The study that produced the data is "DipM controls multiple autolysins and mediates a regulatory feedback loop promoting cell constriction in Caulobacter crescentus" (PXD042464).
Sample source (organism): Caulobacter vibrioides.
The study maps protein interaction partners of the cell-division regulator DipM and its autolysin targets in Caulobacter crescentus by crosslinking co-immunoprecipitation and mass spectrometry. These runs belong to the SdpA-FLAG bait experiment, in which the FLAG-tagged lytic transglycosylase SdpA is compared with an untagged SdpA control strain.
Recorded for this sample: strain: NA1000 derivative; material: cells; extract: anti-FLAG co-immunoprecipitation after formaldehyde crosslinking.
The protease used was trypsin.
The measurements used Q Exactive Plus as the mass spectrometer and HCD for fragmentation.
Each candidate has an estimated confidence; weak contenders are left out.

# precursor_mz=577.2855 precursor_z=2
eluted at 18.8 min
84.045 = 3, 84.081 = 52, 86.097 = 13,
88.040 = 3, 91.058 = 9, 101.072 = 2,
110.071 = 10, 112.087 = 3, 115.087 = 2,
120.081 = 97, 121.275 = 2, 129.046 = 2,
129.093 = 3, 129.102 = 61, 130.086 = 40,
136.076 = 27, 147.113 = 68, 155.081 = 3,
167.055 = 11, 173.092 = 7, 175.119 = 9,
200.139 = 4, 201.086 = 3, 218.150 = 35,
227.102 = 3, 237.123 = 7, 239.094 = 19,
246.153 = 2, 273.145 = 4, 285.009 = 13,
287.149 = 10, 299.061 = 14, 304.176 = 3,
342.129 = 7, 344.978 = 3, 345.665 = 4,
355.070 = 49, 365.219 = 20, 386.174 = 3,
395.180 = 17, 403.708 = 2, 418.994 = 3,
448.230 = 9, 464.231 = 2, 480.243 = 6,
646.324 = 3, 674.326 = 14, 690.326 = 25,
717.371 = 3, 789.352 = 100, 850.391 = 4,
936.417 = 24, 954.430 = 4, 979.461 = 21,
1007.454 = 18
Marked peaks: y1 +K at 147.113, y2 +A at 218.150, y3 +F at 365.219, y4 +D at 480.243, y8 at 850.391, b2 +FR at 304.176, b4 +GS at 448.230, b5++ +P at 273.145, b6 +E at 674.326, b7 +D at 789.352, b7++ at 395.180, b8 +F at 936.417, b9 +A at 1007.454, y1-H2O at 129.102, y1-NH3 at 130.086, y2-H2O at 200.139, b2-NH3 at 287.149, b7-H2O++ at 386.174, a9 at 979.461, internal PE at 227.102, internal PED at 342.129, immonium E-H2O at 84.045, immonium K-NH3 at 84.081, immonium D at 88.040, immonium R-NH3 at 112.087, immonium F at 120.081
Peptide: FRGSPEDFAK [secure, 99%]
Mods: none | Calculated mass: 1152.5564 Da | Precursor error: +0.1 ppm | Matched intensity: 71% | Bonds covered: 7 of 9 | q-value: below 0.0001 | Protein: DUF4198 domain-containing protein (CCNA_03157, A0A0H3CE32) | Residues: 127-136 | Taxon: Caulobacter vibrioides | Neutral mass: 1152.556 Da